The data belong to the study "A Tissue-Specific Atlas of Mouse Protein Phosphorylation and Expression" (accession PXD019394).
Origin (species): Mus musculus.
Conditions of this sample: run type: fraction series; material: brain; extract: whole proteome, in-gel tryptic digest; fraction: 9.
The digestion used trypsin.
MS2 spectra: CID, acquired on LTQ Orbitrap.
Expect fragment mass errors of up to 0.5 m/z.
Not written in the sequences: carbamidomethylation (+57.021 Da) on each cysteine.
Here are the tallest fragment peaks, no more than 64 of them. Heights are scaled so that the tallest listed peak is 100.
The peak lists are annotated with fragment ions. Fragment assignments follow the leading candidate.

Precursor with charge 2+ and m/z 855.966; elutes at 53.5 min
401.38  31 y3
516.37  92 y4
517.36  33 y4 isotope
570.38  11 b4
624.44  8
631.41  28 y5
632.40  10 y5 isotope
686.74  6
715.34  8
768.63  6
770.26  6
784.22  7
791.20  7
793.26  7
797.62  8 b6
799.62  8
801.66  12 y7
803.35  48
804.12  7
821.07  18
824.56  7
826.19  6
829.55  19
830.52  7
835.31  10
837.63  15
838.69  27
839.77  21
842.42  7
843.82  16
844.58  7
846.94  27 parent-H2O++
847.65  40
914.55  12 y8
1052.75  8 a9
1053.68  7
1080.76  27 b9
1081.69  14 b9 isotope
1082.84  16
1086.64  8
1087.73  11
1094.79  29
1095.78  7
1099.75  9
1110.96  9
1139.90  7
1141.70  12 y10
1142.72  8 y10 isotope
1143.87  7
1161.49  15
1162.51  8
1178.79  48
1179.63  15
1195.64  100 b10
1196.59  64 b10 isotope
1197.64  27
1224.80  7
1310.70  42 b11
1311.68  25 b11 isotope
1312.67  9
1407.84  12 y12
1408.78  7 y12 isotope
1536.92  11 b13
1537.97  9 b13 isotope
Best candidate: FRHENIIGIN(deam)DIIR 0.99
Mods: deamidation on N10
Formula: C76H123N23O22
Theoretical neutral mass: 1709.9213 Da
Matched intensity: 52%
Bonds covered: 8 of 13